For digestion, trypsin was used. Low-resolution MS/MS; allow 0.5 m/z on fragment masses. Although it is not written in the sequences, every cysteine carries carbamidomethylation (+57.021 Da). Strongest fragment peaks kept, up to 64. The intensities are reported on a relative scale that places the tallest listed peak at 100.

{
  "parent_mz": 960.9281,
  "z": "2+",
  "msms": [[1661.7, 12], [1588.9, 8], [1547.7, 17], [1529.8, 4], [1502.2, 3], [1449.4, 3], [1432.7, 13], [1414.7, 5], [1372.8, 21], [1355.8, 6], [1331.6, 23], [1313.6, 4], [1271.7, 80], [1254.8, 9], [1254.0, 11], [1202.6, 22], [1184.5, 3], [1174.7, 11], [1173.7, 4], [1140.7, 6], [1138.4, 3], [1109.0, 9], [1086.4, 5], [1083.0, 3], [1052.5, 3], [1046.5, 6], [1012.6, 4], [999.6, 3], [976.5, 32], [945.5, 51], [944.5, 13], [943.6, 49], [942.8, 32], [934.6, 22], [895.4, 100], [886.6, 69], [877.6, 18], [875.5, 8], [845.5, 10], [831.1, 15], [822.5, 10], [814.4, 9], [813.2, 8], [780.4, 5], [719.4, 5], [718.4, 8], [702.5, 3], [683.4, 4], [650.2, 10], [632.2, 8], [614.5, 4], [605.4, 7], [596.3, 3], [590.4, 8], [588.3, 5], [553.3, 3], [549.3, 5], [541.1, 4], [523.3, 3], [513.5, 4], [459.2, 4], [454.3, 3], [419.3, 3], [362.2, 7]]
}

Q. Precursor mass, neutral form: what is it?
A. 1919.842 Da; that is (m/z − 1.00728) times 2.

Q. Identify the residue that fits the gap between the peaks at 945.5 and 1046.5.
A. Gap 101.0: threonine (T), residue mass 101.0.

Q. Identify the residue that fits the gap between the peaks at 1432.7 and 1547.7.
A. Peak-to-peak difference 115.0; matches aspartate (D), residue mass 115.0.

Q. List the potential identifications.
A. ACTSETPKTPEETDNQL - 99%

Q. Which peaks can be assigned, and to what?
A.
- y5, 590.4
- y8, 945.5
- y9, 1046.5
- y10, 1174.7
- y11, 1271.7
- y12, 1372.8
- y15++, 845.5
- b5, 549.3
- b6, 650.2
- b8, 875.5
- b9, 976.5
- b11, 1202.6
- b12, 1331.6
- b13, 1432.7
- b14, 1547.7
- b15, 1661.7
- b16++, 895.4
- y6-NH3, 702.5
- y12-NH3, 1355.8
- b6-H2O, 632.2
- b12-H2O, 1313.6
- b13-H2O, 1414.7
- b14-H2O, 1529.8
- b15-H2O++, 822.5
- b16-H2O++, 886.6

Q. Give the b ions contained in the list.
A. b5, b6, b8, b9, b11, b12, b13, b14, b15 and b16.